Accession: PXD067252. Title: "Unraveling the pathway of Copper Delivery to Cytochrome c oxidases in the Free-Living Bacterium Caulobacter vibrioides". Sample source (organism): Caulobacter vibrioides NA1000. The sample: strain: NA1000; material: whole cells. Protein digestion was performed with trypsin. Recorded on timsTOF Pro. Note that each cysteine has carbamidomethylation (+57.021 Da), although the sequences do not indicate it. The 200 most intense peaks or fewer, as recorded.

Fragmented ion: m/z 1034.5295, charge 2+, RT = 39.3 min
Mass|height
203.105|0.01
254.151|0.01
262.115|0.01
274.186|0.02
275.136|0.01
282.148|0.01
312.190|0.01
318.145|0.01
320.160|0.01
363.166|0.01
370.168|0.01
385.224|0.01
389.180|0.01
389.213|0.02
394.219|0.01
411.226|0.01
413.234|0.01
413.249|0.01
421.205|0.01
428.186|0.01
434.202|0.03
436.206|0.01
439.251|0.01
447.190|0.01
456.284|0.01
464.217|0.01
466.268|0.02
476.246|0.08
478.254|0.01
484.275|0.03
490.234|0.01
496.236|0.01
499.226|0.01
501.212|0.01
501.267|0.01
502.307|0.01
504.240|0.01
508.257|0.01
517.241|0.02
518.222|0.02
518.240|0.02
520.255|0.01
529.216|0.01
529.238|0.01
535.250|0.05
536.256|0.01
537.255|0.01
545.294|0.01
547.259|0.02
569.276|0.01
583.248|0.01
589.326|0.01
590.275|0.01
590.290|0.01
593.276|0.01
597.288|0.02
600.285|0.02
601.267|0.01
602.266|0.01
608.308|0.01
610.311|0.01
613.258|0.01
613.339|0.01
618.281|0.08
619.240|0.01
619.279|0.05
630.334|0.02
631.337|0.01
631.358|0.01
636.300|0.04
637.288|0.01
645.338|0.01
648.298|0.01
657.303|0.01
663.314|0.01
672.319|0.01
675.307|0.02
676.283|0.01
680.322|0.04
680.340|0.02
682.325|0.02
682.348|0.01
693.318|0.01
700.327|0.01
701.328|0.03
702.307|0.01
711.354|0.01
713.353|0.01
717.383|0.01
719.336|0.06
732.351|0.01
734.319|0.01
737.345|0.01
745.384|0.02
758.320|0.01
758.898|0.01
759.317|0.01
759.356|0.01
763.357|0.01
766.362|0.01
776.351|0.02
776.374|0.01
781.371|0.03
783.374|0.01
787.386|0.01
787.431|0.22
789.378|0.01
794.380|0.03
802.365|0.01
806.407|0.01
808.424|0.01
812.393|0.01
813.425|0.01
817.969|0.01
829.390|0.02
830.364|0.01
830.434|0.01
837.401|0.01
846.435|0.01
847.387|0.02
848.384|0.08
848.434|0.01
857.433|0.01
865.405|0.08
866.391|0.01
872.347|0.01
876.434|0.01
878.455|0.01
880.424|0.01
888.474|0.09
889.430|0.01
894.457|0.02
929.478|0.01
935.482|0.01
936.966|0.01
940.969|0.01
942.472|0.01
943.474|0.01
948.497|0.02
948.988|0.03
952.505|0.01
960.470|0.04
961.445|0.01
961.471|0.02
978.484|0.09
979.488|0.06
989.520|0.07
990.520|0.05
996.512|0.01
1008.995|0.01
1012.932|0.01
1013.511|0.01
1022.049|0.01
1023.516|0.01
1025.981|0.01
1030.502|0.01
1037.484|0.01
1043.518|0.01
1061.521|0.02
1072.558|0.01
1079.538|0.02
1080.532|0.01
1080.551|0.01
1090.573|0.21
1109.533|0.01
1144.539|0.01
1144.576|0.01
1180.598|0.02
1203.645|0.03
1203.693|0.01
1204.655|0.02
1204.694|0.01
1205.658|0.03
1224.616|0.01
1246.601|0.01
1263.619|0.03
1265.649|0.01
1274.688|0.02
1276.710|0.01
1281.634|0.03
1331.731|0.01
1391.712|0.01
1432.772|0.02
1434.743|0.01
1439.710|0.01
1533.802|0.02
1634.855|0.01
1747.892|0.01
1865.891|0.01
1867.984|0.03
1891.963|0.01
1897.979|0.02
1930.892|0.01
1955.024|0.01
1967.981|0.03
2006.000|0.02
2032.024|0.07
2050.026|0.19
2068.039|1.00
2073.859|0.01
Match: TAFNTTTGAITTTPTISDVR [near certain]
Mass error: -1.9 ppm; Bond coverage: 16 of 19; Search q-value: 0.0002; Species: Caulobacter vibrioides; Measured neutral mass: 2067.044 Da; Peptide ends: one end was not made by the enzyme
Marked peaks: 203.105 is internal-TT | 274.186 is y_2+ | 312.190 is internal-PTI | 320.160 is b_3+ | 363.166 is internal-FNT | 389.213 is y_3+ | 434.202 is b_4+ | 464.217 is internal-FNTT | 476.246 is y_4+ | 517.241 is b_5-H2O+ | 518.222 is b_5-NH3+ | 535.250 is b_5+ | 536.256 is b_5+ isotope | 589.326 is y_5+ | 618.281 is b_6-H2O+ | 619.279 is b_6-H2O+ isotope | 636.300 is b_6+ | 719.336 is b_7-H2O+ | 737.345 is b_7+ | 758.898 is y_15-NH3++ | 776.351 is b_8-H2O+ | 787.431 is y_7+ | 794.380 is b_8+ | 847.387 is b_9-H2O+ | 848.384 is b_9-NH3+ | 865.405 is b_9+ | 888.474 is y_8+ | 948.497 is y_18++ | 960.470 is b_10-H2O+ | 961.445 is b_10-NH3+ | 961.471 is b_10-H2O+ isotope | 978.484 is b_10+ | 979.488 is b_10+ isotope | 989.520 is y_9+ | 990.520 is y_9+ isotope | 1061.521 is b_11-H2O+ | 1072.558 is y_10-H2O+ | 1079.538 is b_11+ | 1080.532 is b_11+ isotope | 1090.573 is y_10+ | 1180.598 is b_12+ | 1203.645 is y_11+ | 1204.655 is y_11+ isotope | 1263.619 is b_13-H2O+ | 1274.688 is y_12+ | 1281.634 is b_13+ | 1331.731 is y_13+ | 1432.772 is y_14+ | 1533.802 is y_15+ | 1634.855 is y_16+